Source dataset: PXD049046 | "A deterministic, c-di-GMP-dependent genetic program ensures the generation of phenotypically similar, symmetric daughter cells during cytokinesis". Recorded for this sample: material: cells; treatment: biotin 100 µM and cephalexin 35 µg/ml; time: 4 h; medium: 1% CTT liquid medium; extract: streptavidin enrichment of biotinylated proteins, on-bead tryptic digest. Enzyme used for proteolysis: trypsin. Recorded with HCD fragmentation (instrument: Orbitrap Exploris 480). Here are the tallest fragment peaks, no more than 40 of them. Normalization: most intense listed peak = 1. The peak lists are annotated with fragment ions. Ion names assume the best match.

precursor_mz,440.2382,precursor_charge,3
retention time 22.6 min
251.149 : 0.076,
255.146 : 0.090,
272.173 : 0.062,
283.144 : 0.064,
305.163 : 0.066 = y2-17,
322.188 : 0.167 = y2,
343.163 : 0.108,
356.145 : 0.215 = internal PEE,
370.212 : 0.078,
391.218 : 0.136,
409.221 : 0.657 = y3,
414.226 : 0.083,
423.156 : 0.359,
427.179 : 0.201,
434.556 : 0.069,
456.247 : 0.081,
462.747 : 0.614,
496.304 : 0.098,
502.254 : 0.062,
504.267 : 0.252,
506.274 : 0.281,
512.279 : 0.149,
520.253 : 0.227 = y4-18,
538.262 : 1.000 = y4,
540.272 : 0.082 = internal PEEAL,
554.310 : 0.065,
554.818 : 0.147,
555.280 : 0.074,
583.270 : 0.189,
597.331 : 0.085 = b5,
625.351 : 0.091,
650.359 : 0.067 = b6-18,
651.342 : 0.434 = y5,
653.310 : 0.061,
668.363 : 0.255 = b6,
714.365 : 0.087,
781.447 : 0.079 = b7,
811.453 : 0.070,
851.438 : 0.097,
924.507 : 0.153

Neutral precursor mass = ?
Neutral mass: 1317.693 Da; formula: (m/z − 1.00728) × 3.

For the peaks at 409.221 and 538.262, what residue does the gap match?
The peaks are 129.041 apart, matching glutamate (E) with residue mass 129.043.

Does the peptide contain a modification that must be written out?
No.

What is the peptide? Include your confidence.
LKPEEALESFR
Confidence in the match: secure

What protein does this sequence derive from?
FHA domain-containing protein (BHS09_15025, A0AAE6G028), residues 404 to 414; it is shared, with other genes numbering 1.

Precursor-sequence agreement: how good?
Theoretical m/z 440.2382; mass error -0.1 ppm.

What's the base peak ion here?
m/z 538.262 represents y4, namely the last 4 residues (ESFR), charge 1+.

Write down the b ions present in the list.
b5, b6 and b7.